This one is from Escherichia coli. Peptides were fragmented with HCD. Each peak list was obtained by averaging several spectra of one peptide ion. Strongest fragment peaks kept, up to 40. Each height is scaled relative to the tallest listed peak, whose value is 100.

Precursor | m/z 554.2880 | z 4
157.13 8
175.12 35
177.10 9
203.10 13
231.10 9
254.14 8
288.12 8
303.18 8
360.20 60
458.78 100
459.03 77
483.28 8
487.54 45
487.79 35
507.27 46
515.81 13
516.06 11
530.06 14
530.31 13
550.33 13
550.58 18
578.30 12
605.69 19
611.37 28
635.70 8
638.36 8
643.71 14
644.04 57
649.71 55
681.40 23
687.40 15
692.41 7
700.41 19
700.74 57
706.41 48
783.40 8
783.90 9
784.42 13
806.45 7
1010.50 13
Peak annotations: 360.20 [y4], 507.27 [y5], 175.12 [y1], 203.10 [a2], 578.30 [y6], 231.10 [b2], 783.90 [b14^2+i], 783.40 [b14^2], 254.14 [y5^2], 303.18 [y3], 288.12 [b3]
ID: TEGLKQALNKYGFDAAFGGAR
Chance of being right: 0.90
Alternatives: none
Modifications: none
Molecular formula: C99H152N28O30
Calculated mass: 2213.1229 Da
Intensity explained: 22%
Protein: Sulfate adenylyltransferase subunit 2 (cysD, P21156)
Residues: 116-136
Order taken from the database: T1-E2, L4-D14, G19-A20